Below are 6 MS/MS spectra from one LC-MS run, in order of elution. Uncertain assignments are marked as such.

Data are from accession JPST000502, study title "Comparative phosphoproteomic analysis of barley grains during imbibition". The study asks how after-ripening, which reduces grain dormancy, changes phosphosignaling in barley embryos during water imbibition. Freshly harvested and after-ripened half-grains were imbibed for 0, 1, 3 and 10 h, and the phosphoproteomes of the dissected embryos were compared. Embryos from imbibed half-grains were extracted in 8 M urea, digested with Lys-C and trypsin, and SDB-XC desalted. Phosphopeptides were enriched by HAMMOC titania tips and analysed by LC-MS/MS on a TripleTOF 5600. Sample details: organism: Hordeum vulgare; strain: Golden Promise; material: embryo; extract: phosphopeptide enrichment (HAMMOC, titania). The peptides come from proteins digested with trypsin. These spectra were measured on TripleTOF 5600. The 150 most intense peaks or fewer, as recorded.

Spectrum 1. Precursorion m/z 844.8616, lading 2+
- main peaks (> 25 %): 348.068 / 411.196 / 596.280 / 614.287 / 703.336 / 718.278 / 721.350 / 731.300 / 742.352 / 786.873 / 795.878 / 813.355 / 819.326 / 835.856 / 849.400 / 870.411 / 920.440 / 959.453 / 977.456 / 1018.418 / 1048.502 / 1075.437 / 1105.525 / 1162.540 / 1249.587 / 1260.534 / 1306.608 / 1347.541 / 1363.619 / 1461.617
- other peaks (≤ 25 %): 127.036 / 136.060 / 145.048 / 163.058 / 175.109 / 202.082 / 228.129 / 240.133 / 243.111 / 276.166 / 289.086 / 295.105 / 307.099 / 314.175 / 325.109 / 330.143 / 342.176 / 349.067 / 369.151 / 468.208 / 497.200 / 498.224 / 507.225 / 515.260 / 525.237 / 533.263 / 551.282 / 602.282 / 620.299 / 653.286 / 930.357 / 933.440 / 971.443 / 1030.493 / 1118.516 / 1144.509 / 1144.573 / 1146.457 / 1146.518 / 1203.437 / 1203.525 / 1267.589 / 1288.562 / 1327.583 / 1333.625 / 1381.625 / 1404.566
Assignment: AGVGGSGGAGAQTSSST(+79.97)TR, probability 35%; else AGVGGSGGAGAQTSSS(+79.97)TTR, probability 25%; else AGVGGSGGAGAQTSS(+79.97)STTR, probability 15%; else AGVGGSGGAGAQTS(+79.97)SSTTR, probability 15%
Interpreted peaks, taking the likeliest candidate: 202.082 internal GGS, 228.129 b3, 276.166 y2, 342.176 b5, 411.196 b6-H2O, 525.237 b8-H2O, 533.263 y5-H3PO4, 596.280 b9-H2O, 614.287 b9, 620.299 y6-H3PO4, 653.286 b10-H2O, 718.278 y6, 721.350 y7-H3PO4, 731.300 y16^2+, 742.352 b11, 795.878 prec-H3PO4^2+, 819.326 y7, 835.856 prec-H2O^2+, 849.400 y8-H3PO4, 870.411 b12, 920.440 y9-H3PO4, 930.357 y8-NH3, 971.443 b13, 977.456 y10-H3PO4, 1018.418 y9, 1048.502 y11-H3PO4, 1075.437 y10, 1105.525 y12-H3PO4, 1146.457 y11, 1162.540 y13-H3PO4, 1249.587 y14-H3PO4, 1260.534 y13, 1306.608 y15-H3PO4, 1347.541 y14, 1363.619 y16-H3PO4, 1404.566 y15, 1461.617 y16

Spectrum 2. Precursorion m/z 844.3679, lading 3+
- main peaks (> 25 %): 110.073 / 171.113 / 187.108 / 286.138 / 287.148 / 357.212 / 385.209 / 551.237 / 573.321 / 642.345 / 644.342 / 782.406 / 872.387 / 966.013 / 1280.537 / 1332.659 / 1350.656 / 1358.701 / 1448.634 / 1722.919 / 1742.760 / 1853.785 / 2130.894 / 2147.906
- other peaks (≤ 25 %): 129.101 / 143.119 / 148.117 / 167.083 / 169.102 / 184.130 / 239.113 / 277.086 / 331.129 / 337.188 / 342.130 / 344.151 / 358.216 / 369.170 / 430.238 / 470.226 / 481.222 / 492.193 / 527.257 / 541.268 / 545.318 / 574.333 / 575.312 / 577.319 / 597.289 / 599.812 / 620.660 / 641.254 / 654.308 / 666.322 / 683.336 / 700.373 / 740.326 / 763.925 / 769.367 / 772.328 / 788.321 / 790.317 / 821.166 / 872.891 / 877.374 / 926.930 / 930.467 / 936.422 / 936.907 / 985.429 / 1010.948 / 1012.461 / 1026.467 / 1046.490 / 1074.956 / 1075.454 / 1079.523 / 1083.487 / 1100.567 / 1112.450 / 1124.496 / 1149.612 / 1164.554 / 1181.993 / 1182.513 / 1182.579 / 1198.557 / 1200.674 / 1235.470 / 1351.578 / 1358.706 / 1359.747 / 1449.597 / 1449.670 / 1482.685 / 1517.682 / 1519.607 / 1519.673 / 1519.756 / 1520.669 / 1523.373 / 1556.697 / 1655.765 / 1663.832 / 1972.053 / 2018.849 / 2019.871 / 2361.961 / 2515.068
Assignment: GLDVEM(+15.99)ESGDADVNAGSKS(+79.97)PDTLK, probability 90%
Bond coverage: 11 of 23 | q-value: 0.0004 | Residues whose order the peaks leave open: G1-L2, E5-E7, G9-D10, A11-D12, V13-N14, G16-K18, P20-K24
Interpreted peaks: 129.101 y1-H2O, 143.119 a2, 171.113 b2, 286.138 b3, 357.212 a4, 358.216 a4 13C, 385.209 b4, 573.321 y5, 597.289 b6-CH4SO, 599.812 y12-H3PO4^2+, 642.345 y6-H3PO4, 740.326 y6, 772.328 b7-H2O, 790.317 b7, 877.374 b8, 1012.461 y9, 1083.487 y10, 1235.470 b12, 1482.685 y14, 1519.607 b15, 1853.785 y18-NH3

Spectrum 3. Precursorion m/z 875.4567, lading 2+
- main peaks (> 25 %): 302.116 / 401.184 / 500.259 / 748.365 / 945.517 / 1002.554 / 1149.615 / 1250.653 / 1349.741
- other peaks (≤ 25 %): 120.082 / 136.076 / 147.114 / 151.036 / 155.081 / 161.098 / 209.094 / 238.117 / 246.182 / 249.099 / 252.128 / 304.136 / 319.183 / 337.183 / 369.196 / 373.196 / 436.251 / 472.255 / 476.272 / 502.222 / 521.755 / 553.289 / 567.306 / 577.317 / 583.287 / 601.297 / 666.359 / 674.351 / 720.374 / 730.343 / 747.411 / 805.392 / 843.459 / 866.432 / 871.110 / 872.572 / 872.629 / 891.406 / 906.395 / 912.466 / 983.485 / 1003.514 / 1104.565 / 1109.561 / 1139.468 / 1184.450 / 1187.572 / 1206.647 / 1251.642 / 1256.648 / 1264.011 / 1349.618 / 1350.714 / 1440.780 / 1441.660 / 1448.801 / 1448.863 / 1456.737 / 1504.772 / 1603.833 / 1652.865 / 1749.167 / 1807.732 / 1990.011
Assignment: PGM(+15.99)VVTFGPTGLTTEVK, probability 90%
Bond coverage: 13 of 16 | Residues whose order the peaks leave open: P9-T10, G11-L12, T14-E15
Interpreted peaks: 120.082 Imm-F, 147.114 y1, 155.081 b2, 238.117 b3-CH4SO, 246.182 y2, 302.116 b3, 401.184 b4, 476.272 y4, 500.259 b5, 577.317 y5, 583.287 b6-H2O, 601.297 b6, 666.359 y13-H2O^2+, 720.374 a7, 747.411 y7, 748.365 b7, 805.392 b8, 843.459 prec-CH4SO^2+, 945.517 y9, 1002.554 y10, 1149.615 y11, 1250.653 y12, 1256.648 b13-H2O, 1349.741 y13, 1448.801 y14, 1603.833 b16, 1652.865 y16

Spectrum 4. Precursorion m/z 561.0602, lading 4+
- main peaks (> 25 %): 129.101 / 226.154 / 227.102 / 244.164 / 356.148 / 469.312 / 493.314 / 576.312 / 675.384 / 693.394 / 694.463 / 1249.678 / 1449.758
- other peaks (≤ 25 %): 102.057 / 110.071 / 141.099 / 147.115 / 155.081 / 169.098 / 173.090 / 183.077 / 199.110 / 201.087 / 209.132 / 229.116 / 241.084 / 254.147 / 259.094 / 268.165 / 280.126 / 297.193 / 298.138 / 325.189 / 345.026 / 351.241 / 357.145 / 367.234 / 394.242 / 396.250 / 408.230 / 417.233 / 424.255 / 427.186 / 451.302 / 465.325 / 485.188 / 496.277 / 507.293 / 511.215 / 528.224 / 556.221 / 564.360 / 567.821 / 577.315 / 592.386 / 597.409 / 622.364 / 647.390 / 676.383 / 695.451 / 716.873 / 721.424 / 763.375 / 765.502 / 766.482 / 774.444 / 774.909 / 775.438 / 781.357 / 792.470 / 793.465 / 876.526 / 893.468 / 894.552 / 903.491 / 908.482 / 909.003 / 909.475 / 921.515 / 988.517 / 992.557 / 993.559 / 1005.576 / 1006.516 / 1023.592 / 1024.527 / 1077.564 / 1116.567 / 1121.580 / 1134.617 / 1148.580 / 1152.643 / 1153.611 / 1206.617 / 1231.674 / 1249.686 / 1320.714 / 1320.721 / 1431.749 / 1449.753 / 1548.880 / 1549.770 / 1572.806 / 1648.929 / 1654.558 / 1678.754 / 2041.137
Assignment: EAPKPAVVEAPEEEAPKPKPK, probability 99%
Bond coverage: 16 of 20 | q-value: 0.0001 | Residues whose order the peaks leave open: E1-A2, P5-V7, P18-K19
Interpreted peaks: 102.057 a1, 129.101 y1-H2O, 147.115 y1, 169.098 internal AP, 173.090 a2, 183.077 b2-H2O, 199.110 internal PE-CO, 201.087 b2, 226.154 y2-H2O, 227.102 internal PE, 241.084 internal EE-H2O, 244.164 y2, 259.094 internal EE, 268.165 internal PAV, 280.126 b3-H2O, 297.193 internal APK, 298.138 b3, 356.148 internal PEE, 367.234 internal PAVV, 408.230 b4-H2O, 417.233 y11^3+, 427.186 internal EAPE, 451.302 y4-H2O, 469.312 y4, 485.188 internal PEEE, 493.314 internal PKPAV, 496.277 internal PAVVE, 567.821 y10-H2O^2+, 576.312 b6-H2O, 577.315 b6-H2O 13C, 592.386 internal PKPAVV, 597.409 y5, 675.384 b7-H2O, 676.383 b7-H2O 13C, 693.394 b7, 694.463 y6, 716.873 y13-NH3^2+, 765.502 y7, 774.444 b8-H2O, 774.909 y14^2+, 775.438 b8-NH3, 792.470 b8, 876.526 y8-H2O, 894.552 y8, 903.491 b9-H2O, 908.482 y17^2+, 921.515 b9, 992.557 b10, 993.559 b10 13C, 1005.576 y9-H2O, 1023.592 y9, 1134.617 y10-H2O, 1152.643 y10, 1231.674 y11-H2O, 1249.678 y11, 1320.714 y12, 1431.749 y13-H2O, 1449.758 y13, 2041.137 y19

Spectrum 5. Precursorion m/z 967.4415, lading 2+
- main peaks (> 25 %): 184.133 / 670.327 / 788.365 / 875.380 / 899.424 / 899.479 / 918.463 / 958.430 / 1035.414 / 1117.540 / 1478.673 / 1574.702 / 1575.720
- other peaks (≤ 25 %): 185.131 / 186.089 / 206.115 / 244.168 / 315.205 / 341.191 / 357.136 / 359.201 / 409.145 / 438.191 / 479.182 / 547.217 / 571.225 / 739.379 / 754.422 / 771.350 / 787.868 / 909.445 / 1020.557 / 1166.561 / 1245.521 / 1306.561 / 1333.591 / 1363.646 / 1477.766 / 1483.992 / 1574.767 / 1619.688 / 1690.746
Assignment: SPGDVDLSKPTS(+79.97)PEEAPK, probability 50%; else SPGDVDLSKPT(+79.97)SPEEAPK, probability 30%; else SPGDVDLS(+79.97)KPTSPEEAPK, probability 5%
Interpreted peaks, taking the likeliest candidate: 244.168 y2, 315.205 y3, 357.136 b4, 438.191 b5-H2O, 571.225 b6, 670.327 y6, 771.350 b8, 918.463 prec-H3PO4^2+, 958.430 prec-H2O^2+, 1166.561 b12-H3PO4, 1363.646 y12, 1478.673 y13, 1619.688 b15, 1690.746 b16

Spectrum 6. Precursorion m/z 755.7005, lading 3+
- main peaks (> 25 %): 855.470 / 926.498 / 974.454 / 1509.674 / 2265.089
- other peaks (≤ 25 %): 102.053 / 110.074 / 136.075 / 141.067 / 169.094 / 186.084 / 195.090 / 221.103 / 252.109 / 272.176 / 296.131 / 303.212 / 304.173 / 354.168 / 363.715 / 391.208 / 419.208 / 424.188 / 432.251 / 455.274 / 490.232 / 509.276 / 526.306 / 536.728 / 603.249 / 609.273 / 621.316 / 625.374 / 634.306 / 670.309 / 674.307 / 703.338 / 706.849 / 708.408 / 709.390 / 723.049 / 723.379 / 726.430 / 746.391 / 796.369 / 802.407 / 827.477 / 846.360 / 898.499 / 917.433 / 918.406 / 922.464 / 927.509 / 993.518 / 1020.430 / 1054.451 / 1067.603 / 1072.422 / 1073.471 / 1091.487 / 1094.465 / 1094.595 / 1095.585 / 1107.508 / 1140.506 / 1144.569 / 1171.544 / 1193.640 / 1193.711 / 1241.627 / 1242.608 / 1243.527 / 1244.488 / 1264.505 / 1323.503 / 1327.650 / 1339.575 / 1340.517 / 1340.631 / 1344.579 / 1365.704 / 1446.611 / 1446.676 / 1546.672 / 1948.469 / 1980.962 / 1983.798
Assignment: RAQVAVTEAPAVGDVS(+79.97)SDERK, probability 90%; else RAQVAVTEAPAVGDVSS(+79.97)DERK, probability 10%
Bond coverage: 12 of 20 | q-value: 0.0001 | Residues whose order the peaks leave open: R1-V4, P10-A11, G13-D14, V15-S16, S17-D18, R20-K21
Interpreted peaks, taking the likeliest candidate: 102.053 Imm-E, 303.212 y2, 363.715 b7^2+, 432.251 y3, 455.274 b4, 509.276 b5-NH3, 526.306 b5, 536.728 y9^2+, 621.316 y12-H3PO4^2+, 625.374 b6, 634.306 y5, 670.309 y12^2+, 703.338 y6-H3PO4, 708.408 b7-H2O, 709.390 b7-NH3, 723.049 prec-H3PO4^3+, 723.379 prec-H3PO4^3+ 13C, 726.430 b7, 802.407 y7-H3PO4, 855.470 b8, 917.433 b18^2+, 926.498 b9, 927.509 b9 13C, 974.454 y9-H3PO4, 1072.422 y9, 1094.595 b11, 1144.569 y11-H3PO4, 1193.640 b12, 1241.627 y12-H3PO4, 1339.575 y12, 1365.704 b14, 2265.089 prec